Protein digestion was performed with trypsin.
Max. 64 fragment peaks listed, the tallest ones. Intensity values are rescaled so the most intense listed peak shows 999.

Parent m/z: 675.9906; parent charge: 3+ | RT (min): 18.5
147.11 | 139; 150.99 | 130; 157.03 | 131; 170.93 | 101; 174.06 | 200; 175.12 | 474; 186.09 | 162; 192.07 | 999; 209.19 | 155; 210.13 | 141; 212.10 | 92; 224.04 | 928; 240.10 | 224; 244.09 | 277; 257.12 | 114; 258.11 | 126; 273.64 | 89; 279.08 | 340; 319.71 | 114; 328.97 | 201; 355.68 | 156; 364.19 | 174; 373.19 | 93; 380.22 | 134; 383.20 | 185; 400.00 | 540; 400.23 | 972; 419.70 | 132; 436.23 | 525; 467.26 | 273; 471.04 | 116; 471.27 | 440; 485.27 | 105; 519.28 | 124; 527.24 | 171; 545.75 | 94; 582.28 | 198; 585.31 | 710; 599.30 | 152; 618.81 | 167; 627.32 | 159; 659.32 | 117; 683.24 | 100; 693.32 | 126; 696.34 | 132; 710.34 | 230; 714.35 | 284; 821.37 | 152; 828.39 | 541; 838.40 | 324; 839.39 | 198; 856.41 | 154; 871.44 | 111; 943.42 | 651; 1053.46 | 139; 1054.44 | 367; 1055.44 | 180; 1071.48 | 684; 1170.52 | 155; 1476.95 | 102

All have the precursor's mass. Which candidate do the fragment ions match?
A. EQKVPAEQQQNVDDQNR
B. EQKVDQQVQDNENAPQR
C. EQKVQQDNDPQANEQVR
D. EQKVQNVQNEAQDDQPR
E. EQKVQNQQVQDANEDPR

Answer: B
Matches among the b and y ions: 3 for A, 11 for B, 4 for C, 6 for D and 4 for E.

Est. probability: 99%
What each peak is: 175.12 -> y(1), 186.09 -> internal-NA, 240.10 -> b(2)-H2O, 244.09 -> internal-DQ, 257.12 -> internal-QQ, 258.11 -> b(2), 355.68 -> b(6)-H2O++, 383.20 -> y(3)-NH3, 400.23 -> y(3), 419.70 -> b(7)-H2O++, 467.26 -> b(4)-H2O, 471.27 -> y(4), 485.27 -> b(4), 527.24 -> y(9)-H2O++, 582.28 -> b(5)-H2O, 585.31 -> y(5), 696.34 -> y(6)-H2O, 710.34 -> b(6)-H2O, 714.35 -> y(6), 828.39 -> y(7), 838.40 -> b(7)-H2O, 839.39 -> b(7)-NH3, 856.41 -> b(7), 943.42 -> y(8), 1053.46 -> y(9)-H2O, 1054.44 -> y(9)-NH3, 1071.48 -> y(9)